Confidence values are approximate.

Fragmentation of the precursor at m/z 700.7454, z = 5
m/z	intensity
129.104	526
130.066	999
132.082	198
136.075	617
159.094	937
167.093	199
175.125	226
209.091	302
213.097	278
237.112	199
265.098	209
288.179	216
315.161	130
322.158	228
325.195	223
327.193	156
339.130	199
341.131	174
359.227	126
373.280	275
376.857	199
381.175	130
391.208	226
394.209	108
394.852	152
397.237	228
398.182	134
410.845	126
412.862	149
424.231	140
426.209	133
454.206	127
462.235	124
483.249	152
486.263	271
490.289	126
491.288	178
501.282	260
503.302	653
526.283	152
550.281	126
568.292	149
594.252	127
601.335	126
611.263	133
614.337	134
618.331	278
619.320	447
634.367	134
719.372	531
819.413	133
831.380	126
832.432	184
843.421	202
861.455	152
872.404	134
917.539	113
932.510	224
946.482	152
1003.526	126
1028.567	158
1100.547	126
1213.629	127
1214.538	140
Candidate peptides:
  NKPVGHVEPDWTYDQATLTGTWGNLTDSQLR - 0.60
Measured neutral mass: 3498.691 Da
Peak labels: {"136.075": "immonium Y", "159.094": "immonium W", "391.208": "internal-PVGH", "486.263": "y(4)-NH3", "503.302": "y(4)", "618.331": "y(5)", "619.320": "internal-PVGHVE", "719.372": "y(6)", "861.455": "b(8)", "946.482": "y(8)", "1003.526": "y(9)"}

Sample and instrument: The sample analysed here came from Corynebacterium glutamicum ATCC 13032. Proteins were proteolysed with trypsin. MS used: TripleTOF 6600.